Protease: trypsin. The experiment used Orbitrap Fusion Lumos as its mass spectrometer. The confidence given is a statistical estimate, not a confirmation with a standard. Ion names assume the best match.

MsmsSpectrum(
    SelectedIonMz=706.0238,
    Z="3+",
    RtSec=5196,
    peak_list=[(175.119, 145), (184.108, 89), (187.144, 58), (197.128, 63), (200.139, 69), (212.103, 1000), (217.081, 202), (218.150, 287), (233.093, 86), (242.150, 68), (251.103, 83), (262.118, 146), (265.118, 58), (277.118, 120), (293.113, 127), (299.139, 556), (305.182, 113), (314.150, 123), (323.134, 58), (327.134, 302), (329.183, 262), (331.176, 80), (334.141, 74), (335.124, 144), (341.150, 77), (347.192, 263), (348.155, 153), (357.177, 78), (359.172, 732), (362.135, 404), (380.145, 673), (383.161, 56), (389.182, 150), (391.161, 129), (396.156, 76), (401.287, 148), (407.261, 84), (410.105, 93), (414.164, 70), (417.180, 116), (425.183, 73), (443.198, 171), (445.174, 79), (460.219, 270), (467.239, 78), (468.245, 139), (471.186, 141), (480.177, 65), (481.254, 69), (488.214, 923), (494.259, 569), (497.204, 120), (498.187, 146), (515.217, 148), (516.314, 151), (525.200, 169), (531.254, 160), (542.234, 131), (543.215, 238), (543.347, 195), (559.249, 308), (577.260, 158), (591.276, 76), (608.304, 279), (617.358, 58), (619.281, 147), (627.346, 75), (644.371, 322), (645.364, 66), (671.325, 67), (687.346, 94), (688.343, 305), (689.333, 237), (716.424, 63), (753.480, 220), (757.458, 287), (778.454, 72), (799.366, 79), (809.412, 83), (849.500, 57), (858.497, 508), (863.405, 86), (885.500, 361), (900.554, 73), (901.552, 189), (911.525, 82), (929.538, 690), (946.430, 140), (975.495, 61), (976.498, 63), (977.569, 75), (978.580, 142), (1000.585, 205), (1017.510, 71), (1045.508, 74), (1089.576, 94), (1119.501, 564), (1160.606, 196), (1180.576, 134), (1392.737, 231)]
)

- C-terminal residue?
  Arginine, i.e. R.

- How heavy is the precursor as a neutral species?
  2115.050 Da, from (m/z − 1.00728) × 3.

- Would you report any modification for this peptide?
  Yes, as follows: oxidation on M7 and carbamidomethylation on C8.

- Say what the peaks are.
  175.119 (y1 +R), 401.287 (y3 +II), 516.314 (y4 +D), 644.371 (y5 +Q), 757.458 (y6 +L), 858.497 (y7 +T), 929.538 (y8 +A), 1000.585 (y9 +A), 1160.606 (y10 +C[+57.0215]), 809.412 (b6), 627.346 (y5-NH3), 911.525 (y8-H2O)

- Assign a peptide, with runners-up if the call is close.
  LKQEYFM[+15.9949]C[+57.0215]AATLQDIIR (99%)

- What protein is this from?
  Alpha-1,4 glucan phosphorylase (g.41785, A0A1B6EN98, Cuerna arida), residues 294 to 310.

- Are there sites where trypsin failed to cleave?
  1 left uncut: after K2.

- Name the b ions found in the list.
  b6.

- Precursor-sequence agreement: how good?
  Calculation gives m/z 706.0237, hence an error of +0.1 ppm.